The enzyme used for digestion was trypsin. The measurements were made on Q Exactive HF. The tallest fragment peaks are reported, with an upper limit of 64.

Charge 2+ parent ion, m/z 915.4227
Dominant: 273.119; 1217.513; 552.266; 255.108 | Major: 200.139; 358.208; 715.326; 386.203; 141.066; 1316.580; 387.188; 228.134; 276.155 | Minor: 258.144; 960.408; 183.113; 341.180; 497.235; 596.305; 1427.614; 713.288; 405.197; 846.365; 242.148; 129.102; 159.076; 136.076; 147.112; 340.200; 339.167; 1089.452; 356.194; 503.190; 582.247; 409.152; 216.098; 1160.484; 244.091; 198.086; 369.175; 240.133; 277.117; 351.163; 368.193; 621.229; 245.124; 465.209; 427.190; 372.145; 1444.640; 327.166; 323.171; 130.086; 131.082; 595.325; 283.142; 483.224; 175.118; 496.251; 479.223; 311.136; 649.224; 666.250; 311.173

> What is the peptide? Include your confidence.
GTNIQVGAENMYFEEK
Confidence: 99%

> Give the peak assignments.
129.10 is y1-H2O+, 130.09 is y1-NH3+, 131.08 is a2+, 136.08 is imm Y, 141.07 is b2-H2O+, 147.11 is y1+, 159.08 is b2+, 198.09 is int(TN-H2O), 200.14 is int(NI-CO), 216.10 is int(TN), 228.13 is int(NI), 242.15 is int(IQ), 244.09 is int(EN), 245.12 is a3+, 255.11 is b3-H2O+, 258.14 is y2-H2O+, 273.12 is b3+, 276.16 is y2+, 277.12 is int(FE), 283.14 is int(YF-CO), 311.14 is int(YF), 356.19 is int(NIQ), 358.21 is a4+, 368.19 is b4-H2O+, 369.18 is b4-NH3+, 386.20 is b4+, 387.19 is y3-H2O+, 405.20 is y3+, 409.15 is int(NMY), 496.25 is b5-H2O+, 497.24 is b5-NH3+, 552.27 is y4+, 596.31 is b6-NH3+, 715.33 is y5+, 846.37 is y6+, 960.41 is y7+, 1089.45 is y8+, 1160.48 is y9+, 1217.51 is y10+, 1316.58 is y11+, 1427.61 is y12-NH3+, 1444.64 is y12+